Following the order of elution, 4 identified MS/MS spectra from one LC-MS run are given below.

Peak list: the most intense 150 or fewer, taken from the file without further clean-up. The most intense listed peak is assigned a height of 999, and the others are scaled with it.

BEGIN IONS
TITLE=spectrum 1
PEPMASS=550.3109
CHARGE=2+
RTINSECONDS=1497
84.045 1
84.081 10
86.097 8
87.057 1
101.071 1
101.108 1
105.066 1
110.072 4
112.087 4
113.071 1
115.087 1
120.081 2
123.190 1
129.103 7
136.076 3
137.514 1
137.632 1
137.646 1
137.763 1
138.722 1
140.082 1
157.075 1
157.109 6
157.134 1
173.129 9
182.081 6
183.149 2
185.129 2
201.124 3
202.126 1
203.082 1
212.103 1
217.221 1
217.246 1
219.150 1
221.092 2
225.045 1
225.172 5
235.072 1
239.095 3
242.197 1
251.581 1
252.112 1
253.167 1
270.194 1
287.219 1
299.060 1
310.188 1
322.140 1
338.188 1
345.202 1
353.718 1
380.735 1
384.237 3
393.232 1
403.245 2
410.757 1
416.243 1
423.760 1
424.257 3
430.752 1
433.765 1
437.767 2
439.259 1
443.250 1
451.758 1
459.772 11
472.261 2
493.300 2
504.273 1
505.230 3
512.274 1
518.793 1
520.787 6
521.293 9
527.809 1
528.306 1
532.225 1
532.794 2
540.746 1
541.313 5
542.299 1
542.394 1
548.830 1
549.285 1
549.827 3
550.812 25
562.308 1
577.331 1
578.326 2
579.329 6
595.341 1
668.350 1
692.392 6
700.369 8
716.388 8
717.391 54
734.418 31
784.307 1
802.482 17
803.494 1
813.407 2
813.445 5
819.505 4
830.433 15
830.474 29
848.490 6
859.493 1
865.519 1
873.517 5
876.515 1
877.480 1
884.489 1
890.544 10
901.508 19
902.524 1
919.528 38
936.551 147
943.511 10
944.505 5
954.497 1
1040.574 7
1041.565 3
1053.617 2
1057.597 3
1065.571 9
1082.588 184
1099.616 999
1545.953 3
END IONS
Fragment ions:
1099.616: parent
717.391: b6-NH3
734.418: b6
830.474: b7-NH3
901.508: b8-NH3
830.433: y7
459.772: b8²⁺
943.511: y8
521.293: b4
716.388: y6
86.097: imm. L/I
579.329: y5
182.081: y1
541.313: parent-H2O²⁺
112.087: imm. R-NH3
110.072: imm. H
136.076: imm. Y
424.257: b7²⁺
384.237: b3
472.261: y8²⁺
493.300: a4
578.326: b5
813.407: y7-NH3
87.057: imm. N
253.167: b2-NH3
504.273: b4-NH3
242.197: a2
562.308: y5-NH3
270.194: b2
Top candidate: RINHGRIAY, probability 0.90
Intensity explained: 67%; Taxon: Homo sapiens

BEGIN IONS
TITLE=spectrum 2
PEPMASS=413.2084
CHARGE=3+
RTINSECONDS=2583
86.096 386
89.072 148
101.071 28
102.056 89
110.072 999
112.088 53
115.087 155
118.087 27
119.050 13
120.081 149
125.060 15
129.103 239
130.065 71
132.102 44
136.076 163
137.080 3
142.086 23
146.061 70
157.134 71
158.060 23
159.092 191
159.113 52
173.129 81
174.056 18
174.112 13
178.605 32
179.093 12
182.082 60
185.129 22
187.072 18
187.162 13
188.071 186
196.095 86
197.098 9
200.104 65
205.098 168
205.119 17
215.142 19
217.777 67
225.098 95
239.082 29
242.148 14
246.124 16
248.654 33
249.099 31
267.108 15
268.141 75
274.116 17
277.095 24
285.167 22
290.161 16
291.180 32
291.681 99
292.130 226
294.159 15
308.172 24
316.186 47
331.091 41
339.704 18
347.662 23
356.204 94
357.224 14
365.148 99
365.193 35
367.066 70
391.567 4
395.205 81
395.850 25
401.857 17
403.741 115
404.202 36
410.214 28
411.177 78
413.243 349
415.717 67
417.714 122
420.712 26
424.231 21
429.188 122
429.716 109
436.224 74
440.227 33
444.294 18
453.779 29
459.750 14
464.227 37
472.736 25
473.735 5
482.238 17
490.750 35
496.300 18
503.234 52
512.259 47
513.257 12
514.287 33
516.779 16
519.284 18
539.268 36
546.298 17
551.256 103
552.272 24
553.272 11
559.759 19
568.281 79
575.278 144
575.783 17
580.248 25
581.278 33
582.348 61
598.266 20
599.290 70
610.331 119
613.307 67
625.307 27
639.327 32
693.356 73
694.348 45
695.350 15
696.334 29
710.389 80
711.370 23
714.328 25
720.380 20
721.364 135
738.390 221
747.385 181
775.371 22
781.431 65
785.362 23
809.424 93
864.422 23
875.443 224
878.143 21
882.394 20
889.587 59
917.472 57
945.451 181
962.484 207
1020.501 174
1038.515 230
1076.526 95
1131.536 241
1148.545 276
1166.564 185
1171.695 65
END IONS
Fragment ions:
110.072: imm. H
86.096: imm. L/I
1148.545: y10-H2O
1038.515: y9
292.130: y2
159.092: imm. W
1166.564: y10
1020.501: y9-H2O
205.098: y1
575.278: y10-NH3²⁺
429.188: y3
356.204: b3
809.424: b8
395.205: GLHS internal
411.177: y3-H2O
436.224: b4-NH3
599.290: y5
200.104: b2
781.431: a8
112.088: imm. R-NH3
581.278: y5-H2O
440.227: RPAD internal
639.327: b6
178.605: b3²⁺
696.334: b7
101.071: imm. Q
714.328: y6
308.172: GLH internal
785.362: y7
882.394: y8
575.783: y10-NH3²⁺ 13C
274.116: y2-H2O
Top candidate: AQRPADGLHSW, probability 0.99
Intensity explained: 38%; Taxon: Homo sapiens

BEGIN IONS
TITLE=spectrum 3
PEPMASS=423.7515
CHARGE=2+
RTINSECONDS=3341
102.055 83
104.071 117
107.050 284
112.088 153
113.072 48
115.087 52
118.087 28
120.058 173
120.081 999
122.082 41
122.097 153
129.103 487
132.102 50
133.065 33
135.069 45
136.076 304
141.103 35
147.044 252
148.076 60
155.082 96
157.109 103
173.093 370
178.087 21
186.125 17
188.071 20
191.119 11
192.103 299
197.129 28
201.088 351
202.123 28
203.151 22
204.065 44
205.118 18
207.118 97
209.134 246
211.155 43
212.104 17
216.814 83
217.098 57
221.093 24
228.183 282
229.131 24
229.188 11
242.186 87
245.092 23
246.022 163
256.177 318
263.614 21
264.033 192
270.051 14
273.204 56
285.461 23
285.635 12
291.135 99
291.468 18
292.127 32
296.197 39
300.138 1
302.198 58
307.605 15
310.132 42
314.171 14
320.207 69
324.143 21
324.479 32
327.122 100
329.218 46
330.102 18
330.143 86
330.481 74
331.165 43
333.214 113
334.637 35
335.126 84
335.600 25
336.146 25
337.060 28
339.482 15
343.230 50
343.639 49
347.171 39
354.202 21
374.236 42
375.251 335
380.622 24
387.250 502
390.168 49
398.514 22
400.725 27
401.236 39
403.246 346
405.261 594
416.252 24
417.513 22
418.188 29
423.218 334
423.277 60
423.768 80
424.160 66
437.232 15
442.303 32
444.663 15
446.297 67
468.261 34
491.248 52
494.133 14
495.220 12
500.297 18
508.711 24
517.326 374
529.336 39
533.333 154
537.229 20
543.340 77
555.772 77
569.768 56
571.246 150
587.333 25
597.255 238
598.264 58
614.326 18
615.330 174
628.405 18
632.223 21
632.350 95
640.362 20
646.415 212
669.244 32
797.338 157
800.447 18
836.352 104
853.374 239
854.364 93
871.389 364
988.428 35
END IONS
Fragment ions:
173.093: a2
201.088: b2
646.415: y6
533.333: y5
333.214: y3
102.055: imm. E
446.297: y4
118.087: y1
205.118: y2
628.405: y6-H2O
314.171: b3
Top candidate: AELSLKSV, probability 0.90
Intensity explained: 10%; Taxon: Homo sapiens

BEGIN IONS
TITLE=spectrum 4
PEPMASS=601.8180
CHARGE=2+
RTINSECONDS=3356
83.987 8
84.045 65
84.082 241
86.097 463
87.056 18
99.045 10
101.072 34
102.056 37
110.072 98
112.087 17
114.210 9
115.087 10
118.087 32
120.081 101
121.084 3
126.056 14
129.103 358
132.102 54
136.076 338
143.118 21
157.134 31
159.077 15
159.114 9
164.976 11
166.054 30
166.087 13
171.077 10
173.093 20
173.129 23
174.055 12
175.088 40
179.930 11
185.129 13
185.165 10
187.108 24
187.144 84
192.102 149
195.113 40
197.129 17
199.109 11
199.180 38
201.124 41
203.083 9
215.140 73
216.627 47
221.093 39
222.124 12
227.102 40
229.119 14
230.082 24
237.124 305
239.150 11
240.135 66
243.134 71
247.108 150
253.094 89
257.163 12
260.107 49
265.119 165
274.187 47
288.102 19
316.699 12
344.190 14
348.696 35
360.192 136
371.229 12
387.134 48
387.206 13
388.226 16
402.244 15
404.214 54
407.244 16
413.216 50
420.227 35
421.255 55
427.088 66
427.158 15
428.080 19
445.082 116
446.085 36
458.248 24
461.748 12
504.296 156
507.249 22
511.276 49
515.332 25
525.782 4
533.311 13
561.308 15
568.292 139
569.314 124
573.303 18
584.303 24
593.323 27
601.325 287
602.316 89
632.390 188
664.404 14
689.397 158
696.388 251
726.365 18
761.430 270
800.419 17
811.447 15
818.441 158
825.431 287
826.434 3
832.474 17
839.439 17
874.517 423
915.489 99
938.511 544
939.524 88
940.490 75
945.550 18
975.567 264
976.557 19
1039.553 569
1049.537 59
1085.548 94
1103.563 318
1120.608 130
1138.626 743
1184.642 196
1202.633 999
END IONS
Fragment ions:
1039.553: y8
938.511: y7
86.097: imm. L/I
874.517: y7-CH4SO
136.076: imm. Y
237.124: a2
825.431: y6
761.430: y6-CH4SO
975.567: y8-CH4SO
696.388: y5
84.082: imm. K-NH3
632.390: y5-CH4SO
265.119: b2
504.296: y4-CH4SO
247.108: b2-H2O
568.292: y4
360.192: b3-H2O
120.081: imm. F
1085.548: b8
84.045: imm. E-H2O
421.255: y3
404.214: y6-H2O²⁺
413.216: y6²⁺
511.276: y8-H2O²⁺
274.187: y2
102.056: imm. E
348.696: y5²⁺
118.087: y1
507.249: b4
112.087: imm. R-NH3
316.699: y5-CH4SO²⁺
371.229: LEK internal
257.163: y2-NH3
121.084: imm. F 13C
826.434: y6 13C
Top candidate: YTLEKM[Oxidation]FRV, probability 0.99
Intensity explained: 48%; Taxon: Homo sapiens

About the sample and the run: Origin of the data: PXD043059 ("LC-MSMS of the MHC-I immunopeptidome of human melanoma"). Organism(s): Homo sapiens. Sample conditions: extract: MHC class I immunoprecipitated peptides. Sample preparation did not include digestion with a protease. Acquisition instrument: orbitrap.